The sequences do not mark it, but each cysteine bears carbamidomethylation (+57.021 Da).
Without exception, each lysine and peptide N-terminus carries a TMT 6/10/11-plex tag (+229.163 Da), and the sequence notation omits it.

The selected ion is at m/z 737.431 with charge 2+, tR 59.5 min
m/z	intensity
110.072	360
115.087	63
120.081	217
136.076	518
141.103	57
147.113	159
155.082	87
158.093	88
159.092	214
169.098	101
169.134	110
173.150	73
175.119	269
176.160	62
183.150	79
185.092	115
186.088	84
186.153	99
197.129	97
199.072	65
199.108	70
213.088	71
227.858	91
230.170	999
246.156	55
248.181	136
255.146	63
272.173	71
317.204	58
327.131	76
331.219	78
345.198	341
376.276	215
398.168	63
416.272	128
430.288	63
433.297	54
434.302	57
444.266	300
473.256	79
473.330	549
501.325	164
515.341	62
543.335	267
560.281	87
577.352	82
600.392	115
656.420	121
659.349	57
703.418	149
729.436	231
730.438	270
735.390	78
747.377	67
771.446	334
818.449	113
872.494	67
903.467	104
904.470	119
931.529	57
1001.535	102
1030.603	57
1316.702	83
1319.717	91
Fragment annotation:
mz,ion
376.276,y1 +K
473.330,y2 +P
703.418,y4 +TE
818.449,y5 +D
931.529,y6 +I
1030.603,y7 +V
345.198,b1 +D
444.266,b2 +V
543.335,b3 +V
656.420,b4 +I
771.446,b5 +D
872.494,b6 +T
1001.535,b7 +E
317.204,a1
416.272,a2
515.341,a3
230.170,tag ion
Leading candidate: DVVIDTEPK
Certainty: 99%
Mods: only the fixed ones | Chemical formula: C60[13C]8H114N12[15N]2O21 | Monoisotopic mass: 1472.8492 Da | Cleavages seen: 8 of 8 | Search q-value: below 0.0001 | Source protein: Protein FRG1 homolog (FRG1, Q9VWA8) | Taxon: Drosophila melanogaster | Measured neutral mass: 1472.847 Da

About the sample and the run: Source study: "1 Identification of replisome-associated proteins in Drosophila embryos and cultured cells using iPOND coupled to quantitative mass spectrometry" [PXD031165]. Organism(s): Drosophila melanogaster. The sample: extract: iPOND streptavidin pull-down of EdU-labelled nascent chromatin; multiplexed conditions: EdU pulse and thymidine chase replicates. Peptides were generated by digestion with trypsin. How were the ions fragmented? By HCD.